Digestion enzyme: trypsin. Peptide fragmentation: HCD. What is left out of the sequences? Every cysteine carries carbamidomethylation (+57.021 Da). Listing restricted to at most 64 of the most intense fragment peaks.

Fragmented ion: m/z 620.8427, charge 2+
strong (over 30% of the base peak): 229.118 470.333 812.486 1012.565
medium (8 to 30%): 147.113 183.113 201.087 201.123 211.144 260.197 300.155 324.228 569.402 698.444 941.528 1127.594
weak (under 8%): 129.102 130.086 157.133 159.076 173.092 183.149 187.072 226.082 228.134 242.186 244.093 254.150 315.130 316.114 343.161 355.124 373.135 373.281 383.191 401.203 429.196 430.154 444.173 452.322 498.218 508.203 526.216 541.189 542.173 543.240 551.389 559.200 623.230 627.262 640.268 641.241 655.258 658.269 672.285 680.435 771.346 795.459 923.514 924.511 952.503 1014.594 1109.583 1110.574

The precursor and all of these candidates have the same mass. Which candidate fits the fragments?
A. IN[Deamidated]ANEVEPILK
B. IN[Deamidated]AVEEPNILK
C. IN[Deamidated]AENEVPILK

IN[Deamidated]AENEVPILK, labeled C.

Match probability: 0.99
Peaks accounted for: y4 470.33, b2 229.12, y7 812.49, y9 1012.57, y10 1127.59, y5 569.40, y2 260.20, y8 941.53, a2 201.12, b3 300.16, y6 698.44, y1 147.11, int(PIL) 324.23, int(PI) 211.14, int(AE) 201.09, int(EN) 244.09, int(NEV) 343.16, int(AE-CO) 173.09, int(N[Deamidated]A) 187.07, y8-NH3 924.51, int(PI-CO) 183.15, b5-NH3 526.22, y1-H2O 129.10, b5 543.24, y8-H2O 923.51, y10-NH3 1110.57, b6-NH3 655.26, b4 429.20, y1-NH3 130.09, int(AENE) 444.17, int(N[Deamidated]AE) 316.11, a4 401.20, y4-H2O 452.32, int(ENE-H2O) 355.12, y7-NH3 795.46, int(N[Deamidated]A-CO) 159.08, int(AEN) 315.13, b6 672.29, b7 771.35, y2-H2O 242.19, y10-H2O 1109.58, int(EN-H2O) 226.08, int(N[Deamidated]AEN) 430.15, y6-H2O 680.44, int(ENE) 373.14, y3 373.28